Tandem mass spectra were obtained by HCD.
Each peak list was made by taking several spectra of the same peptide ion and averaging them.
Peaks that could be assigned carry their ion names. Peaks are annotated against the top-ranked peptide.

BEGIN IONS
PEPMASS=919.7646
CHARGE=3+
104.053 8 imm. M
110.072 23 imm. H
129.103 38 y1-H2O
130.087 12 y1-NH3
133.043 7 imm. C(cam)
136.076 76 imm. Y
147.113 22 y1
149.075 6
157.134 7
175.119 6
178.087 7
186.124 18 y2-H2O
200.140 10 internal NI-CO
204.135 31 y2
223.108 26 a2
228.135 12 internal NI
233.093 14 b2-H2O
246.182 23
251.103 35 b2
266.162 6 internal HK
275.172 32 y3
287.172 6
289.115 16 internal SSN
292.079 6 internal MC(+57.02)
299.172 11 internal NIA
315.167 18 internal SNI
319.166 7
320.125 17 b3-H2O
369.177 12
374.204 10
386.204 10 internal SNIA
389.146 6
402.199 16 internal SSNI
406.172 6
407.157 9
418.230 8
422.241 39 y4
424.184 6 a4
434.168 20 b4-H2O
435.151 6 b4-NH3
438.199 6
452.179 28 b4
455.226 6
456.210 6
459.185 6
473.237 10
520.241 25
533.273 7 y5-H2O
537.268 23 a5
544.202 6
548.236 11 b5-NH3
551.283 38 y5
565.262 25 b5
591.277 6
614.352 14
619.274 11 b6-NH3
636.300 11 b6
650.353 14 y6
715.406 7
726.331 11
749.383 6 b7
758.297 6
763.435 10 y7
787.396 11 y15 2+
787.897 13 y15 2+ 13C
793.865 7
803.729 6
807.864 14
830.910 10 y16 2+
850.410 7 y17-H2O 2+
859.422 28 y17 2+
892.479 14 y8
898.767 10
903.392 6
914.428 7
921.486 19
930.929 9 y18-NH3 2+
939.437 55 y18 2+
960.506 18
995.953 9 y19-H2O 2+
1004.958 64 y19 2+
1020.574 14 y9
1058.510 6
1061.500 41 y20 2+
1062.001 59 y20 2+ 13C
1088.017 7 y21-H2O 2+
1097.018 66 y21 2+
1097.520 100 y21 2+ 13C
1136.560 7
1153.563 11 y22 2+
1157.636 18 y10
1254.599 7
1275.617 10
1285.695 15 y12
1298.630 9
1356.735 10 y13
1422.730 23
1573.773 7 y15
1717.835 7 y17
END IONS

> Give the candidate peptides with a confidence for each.
YSSNIALMC(+57.02)GSGC(+57.02)AGAHKELVEFAGK (prob. 0.99)

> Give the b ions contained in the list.
b2, b4, b5, b6 and b7.

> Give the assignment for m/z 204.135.
m/z 204.135 represents y2, namely the last 2 residues (GK), charge 1+.